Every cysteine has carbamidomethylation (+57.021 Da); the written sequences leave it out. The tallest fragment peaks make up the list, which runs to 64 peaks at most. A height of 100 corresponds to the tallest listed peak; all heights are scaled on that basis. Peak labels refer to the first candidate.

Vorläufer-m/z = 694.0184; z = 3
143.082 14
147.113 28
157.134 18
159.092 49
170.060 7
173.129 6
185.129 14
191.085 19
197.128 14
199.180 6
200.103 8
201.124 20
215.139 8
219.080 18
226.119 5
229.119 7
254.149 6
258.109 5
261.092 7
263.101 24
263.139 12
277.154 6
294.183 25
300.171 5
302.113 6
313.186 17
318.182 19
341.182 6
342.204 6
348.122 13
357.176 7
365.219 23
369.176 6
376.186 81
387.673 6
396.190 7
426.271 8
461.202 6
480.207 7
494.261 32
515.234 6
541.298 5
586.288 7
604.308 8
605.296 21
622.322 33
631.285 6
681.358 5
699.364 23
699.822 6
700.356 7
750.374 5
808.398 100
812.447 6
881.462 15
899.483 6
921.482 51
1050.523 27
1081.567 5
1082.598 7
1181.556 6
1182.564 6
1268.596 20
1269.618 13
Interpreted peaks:
  147.113 y1
  294.183 y2
  365.219 y3
  494.261 y4
  622.322 y5
  808.398 y6
  921.482 y7
  1050.523 y8
  1181.556 y9
  1268.596 y10
  185.129 b2
  313.186 b3
  426.271 b4
  541.298 b5
  699.364 b7
  812.447 b8
  899.483 b9
  277.154 y2-NH3
  604.308 y5-H2O
  605.296 y5-NH3
  396.190 y6-NH3++
  681.358 b7-H2O
  881.462 b9-H2O
  157.134 a2
  173.129 int. IS-CO
  191.085 int. SM-CO
  200.103 int. AQ
  201.124 int. IS
  219.080 int. SM
  229.119 int. LD
  258.109 int. QE
  261.092 int. ME
  300.171 int. LW
  348.122 int. SME
  357.176 int. QLD
  159.092 imm. W
  1182.564 y9 isotope
Peptide: LAQLDSAISMELWQEAFK
ID confidence: 99%
Modified residues: none
Chemical formula: C94H146N22O29S
Monoisotopic mass: 2079.0347 Da
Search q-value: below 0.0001
Protein match: Eukaryotic translation initiation factor 3 subunit A (v1g190699, A7SK48)
Location: 242-259
Order not shown by the fragments: L1-A2, S6-A7

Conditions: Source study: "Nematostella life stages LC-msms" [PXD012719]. Source species: Nematostella vectensis. Proteins were cut into peptides with trypsin. The instrument in this experiment was Q Exactive; ions were fragmented by HCD.